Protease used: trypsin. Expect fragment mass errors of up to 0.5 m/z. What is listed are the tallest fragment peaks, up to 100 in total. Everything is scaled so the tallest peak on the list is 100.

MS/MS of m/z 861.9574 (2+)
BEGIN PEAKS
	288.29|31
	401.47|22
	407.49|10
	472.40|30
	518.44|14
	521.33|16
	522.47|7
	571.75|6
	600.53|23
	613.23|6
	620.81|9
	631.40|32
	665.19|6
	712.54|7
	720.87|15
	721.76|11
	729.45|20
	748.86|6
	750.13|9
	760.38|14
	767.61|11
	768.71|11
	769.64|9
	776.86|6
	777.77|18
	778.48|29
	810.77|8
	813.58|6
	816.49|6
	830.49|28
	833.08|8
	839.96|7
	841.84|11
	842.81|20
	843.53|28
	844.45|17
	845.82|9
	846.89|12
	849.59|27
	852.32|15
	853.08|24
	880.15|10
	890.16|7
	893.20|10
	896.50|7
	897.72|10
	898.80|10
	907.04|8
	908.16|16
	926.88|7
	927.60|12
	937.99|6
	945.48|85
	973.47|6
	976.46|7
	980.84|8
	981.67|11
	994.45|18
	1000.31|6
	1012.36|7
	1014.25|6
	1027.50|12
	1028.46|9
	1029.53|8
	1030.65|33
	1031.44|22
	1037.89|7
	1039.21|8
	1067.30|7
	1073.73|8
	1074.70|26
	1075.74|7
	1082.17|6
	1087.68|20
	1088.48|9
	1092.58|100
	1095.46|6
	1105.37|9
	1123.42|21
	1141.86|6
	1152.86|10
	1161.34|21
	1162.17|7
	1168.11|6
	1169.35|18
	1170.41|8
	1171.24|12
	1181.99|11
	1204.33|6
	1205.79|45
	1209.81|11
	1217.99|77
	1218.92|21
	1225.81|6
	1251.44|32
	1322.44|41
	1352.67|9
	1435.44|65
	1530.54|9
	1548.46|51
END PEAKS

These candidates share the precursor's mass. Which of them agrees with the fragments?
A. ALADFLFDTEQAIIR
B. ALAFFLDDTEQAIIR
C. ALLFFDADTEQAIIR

The answer is A. In terms of matched b and y ions, the counts are 21 for A, 16 for B and 16 for C.

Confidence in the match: 0.99
Annotation: [(288.29, "y2+"), (401.47, "y3+"), (472.40, "y4+"), (518.44, "b5+"), (600.53, "y5+"), (613.23, "b6-H2O+"), (631.40, "b6+"), (712.54, "y6-NH3+"), (729.45, "y6+"), (760.38, "b7-H2O+"), (778.48, "b7+"), (813.58, "y7-NH3+"), (830.49, "y7+"), (853.08, "parent-H2O++"), (927.60, "y8-H2O+"), (945.48, "y8+"), (976.46, "b9-H2O+"), (994.45, "b9+"), (1092.58, "y9+"), (1095.46, "a10+"), (1123.42, "b10+"), (1205.79, "y10+"), (1251.44, "b11+"), (1322.44, "b12+"), (1352.67, "y11+"), (1435.44, "b13+")]